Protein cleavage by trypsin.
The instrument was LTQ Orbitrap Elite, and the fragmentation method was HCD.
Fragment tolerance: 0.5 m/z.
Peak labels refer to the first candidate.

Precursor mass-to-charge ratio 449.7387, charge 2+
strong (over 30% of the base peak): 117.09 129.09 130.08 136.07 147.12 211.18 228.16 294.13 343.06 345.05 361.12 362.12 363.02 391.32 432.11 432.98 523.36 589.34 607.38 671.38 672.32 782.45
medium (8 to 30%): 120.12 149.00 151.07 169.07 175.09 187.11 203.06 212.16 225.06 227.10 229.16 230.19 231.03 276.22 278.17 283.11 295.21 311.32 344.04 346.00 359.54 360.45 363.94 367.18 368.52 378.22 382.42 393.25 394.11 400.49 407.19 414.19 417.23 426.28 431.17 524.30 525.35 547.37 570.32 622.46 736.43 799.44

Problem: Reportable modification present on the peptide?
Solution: Reportable modification: yes; oxidation on M6.

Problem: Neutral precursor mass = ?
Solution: Neutral mass: 897.463 Da; formula: (m/z − 1.00728) × 2.

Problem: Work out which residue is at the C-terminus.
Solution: The residue is lysine (K).

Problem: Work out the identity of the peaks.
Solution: {"671.38": "y5+", "228.16": "b2+", "129.09": "y1-H2O+", "211.18": "b2-NH3+", "136.07": "imm Y", "147.12": "y1+", "672.32": "y5+ M+1", "294.13": "y2+", "400.49": "y6++", "570.32": "y4+", "799.44": "y6+", "407.19": "y3+", "311.32": "b3-H2O+", "276.22": "y2-H2O+"}

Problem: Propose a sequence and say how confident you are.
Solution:
1) VQTYLM[Oxidation]K (secure)

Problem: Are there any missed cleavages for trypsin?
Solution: No missed cleavages.